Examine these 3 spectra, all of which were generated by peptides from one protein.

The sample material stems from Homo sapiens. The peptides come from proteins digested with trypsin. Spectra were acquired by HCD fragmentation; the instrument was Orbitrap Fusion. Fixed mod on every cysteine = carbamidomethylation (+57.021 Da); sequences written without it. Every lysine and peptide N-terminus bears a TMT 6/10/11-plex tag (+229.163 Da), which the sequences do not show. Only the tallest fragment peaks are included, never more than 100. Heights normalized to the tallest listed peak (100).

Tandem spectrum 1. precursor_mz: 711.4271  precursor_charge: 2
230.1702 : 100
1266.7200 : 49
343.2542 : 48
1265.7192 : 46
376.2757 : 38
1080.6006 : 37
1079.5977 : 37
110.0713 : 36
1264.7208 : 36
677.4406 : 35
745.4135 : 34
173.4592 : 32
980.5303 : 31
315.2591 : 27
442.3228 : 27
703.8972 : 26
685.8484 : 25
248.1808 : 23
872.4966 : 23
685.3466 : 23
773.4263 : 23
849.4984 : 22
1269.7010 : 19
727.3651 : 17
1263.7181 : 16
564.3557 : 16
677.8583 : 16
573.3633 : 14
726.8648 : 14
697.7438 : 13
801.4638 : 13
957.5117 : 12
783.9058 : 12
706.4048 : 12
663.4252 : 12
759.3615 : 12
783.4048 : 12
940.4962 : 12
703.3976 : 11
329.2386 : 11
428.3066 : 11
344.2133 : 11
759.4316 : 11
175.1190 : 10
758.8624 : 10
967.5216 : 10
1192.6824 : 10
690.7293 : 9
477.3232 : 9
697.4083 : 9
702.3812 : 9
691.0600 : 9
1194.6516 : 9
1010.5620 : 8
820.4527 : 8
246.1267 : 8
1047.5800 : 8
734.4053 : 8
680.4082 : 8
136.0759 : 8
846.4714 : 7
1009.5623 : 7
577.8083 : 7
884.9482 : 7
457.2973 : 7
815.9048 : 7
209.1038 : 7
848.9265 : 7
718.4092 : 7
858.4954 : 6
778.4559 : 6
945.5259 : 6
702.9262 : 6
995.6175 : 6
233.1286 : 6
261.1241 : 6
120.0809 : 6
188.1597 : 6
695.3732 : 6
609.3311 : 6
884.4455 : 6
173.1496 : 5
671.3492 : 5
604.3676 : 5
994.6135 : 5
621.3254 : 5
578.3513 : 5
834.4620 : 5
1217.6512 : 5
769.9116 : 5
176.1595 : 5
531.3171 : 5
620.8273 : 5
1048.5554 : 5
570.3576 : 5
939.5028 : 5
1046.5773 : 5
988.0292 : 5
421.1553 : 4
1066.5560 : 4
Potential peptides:
#1 IVMGDLSTK [99%]
Marked peaks:
- y1+ +K, 376.28
- y2+ +T, 477.32
- y3+ +S, 564.36
- y4+ +L, 677.44
- y7+ +MGD, 980.53
- y8+ +V, 1079.60
- b1+ +I, 343.25
- b2+ +V, 442.32
- b3+ +M, 573.36
- b5+ +GD, 745.41
- b6+ +L, 858.50
- b7+ +S, 945.53
- b8+ +T, 1046.58
- a1+, 315.26
- intact tag, 230.17
- y8+ isotope, 1080.60

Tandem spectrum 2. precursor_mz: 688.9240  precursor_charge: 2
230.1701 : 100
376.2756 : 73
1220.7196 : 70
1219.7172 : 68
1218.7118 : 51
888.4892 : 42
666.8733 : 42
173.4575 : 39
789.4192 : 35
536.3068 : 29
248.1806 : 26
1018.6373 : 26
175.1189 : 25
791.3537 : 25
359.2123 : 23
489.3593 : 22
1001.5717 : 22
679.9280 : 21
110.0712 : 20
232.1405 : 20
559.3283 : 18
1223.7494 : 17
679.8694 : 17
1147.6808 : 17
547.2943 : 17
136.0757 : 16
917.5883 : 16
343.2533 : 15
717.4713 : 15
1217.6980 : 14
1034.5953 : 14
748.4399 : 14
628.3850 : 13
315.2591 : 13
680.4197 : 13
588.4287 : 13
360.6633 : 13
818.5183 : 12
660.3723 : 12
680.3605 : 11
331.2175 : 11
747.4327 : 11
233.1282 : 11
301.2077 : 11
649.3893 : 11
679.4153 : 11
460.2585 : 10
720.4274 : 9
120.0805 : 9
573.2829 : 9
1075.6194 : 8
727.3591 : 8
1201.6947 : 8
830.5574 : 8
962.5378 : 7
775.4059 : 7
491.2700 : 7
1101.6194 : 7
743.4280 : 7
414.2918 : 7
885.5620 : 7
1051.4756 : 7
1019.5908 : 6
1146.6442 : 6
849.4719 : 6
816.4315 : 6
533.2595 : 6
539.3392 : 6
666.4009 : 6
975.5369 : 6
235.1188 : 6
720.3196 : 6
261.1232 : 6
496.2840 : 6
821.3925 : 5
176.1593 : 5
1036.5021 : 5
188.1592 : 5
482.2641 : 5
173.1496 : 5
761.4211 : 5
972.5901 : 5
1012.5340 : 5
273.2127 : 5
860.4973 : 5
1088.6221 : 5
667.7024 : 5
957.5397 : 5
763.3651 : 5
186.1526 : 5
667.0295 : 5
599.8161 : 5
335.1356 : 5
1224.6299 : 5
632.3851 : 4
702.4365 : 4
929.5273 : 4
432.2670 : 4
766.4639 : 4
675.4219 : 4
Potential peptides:
#1 ETSLEVLK [99%]
Marked peaks:
- y1+ +K, 376.28
- y2+ +L, 489.36
- y3+ +V, 588.43
- y4+ +E, 717.47
- y5+ +L, 830.56
- y6+ +S, 917.59
- y7+ +T, 1018.64
- b1+ +E, 359.21
- b2+ +T, 460.26
- b3+ +S, 547.29
- b4+ +L, 660.37
- b5+ +E, 789.42
- b6+ +V, 888.49
- b7+ +L, 1001.57
- a1+, 331.22
- a2+, 432.27
- a4+, 632.39
- a5+, 761.42
- a6+, 860.50
- intact tag, 230.17
Another precursor seems to contribute: DNNM(+15.99)APYYEALCK (3+), giving y2+ 536.31, b3+ 573.28, y3+ 649.39, b4+ 720.32, y4+ 720.43, b5+ 791.35, y5+ 849.47, y6+ 1012.53, b7+ 1051.48

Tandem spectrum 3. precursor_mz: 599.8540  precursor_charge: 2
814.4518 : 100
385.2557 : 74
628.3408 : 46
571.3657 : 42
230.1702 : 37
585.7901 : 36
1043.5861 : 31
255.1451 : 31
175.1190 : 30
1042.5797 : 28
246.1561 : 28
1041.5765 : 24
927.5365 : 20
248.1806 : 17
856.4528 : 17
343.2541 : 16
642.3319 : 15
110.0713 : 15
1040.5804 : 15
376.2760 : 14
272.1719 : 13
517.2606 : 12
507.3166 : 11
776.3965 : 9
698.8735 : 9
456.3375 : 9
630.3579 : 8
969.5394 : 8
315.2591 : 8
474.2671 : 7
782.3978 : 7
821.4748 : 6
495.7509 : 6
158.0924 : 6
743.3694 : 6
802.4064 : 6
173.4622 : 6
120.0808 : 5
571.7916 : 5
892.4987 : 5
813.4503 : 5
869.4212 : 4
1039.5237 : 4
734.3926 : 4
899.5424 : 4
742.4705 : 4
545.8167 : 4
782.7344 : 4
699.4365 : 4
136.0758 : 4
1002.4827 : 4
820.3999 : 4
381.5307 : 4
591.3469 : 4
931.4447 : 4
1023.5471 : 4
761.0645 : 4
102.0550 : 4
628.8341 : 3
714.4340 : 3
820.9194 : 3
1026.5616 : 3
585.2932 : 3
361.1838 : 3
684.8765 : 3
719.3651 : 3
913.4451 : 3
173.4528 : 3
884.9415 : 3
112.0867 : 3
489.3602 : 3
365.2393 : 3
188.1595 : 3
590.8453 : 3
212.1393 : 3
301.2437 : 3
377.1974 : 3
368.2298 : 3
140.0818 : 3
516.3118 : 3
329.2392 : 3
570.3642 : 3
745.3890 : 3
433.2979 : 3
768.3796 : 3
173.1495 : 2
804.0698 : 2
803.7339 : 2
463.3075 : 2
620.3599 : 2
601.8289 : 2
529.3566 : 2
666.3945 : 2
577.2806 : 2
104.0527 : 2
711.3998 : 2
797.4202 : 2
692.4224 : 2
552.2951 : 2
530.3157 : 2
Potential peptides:
#1 LLDQDLPR [99%]
Marked peaks:
- y1+ +R, 175.12
- y2+ +P, 272.17
- y3+ +L, 385.26
- y5+ +QD, 628.34
- y6+ +D, 743.37
- y7+ +L, 856.45
- b1+ +L, 343.25
- b2+ +L, 456.34
- b3+ +D, 571.37
- b5+ +QD, 814.45
- b6+ +L, 927.54
- y1-NH3+, 158.09
- y2-NH3+, 255.15
- y3-NH3+, 368.23
- b5-NH3+, 797.42
- a1+, 315.26
- a6+, 899.54
- prec-H2O++, 590.85
- imm(R-NH3), 112.09
- intact tag, 230.17
- prec-H2O++ isotope, 591.35

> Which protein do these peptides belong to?
Maestro heat-like repeat-containing protein family member 2B (MROH2B, Q7Z745).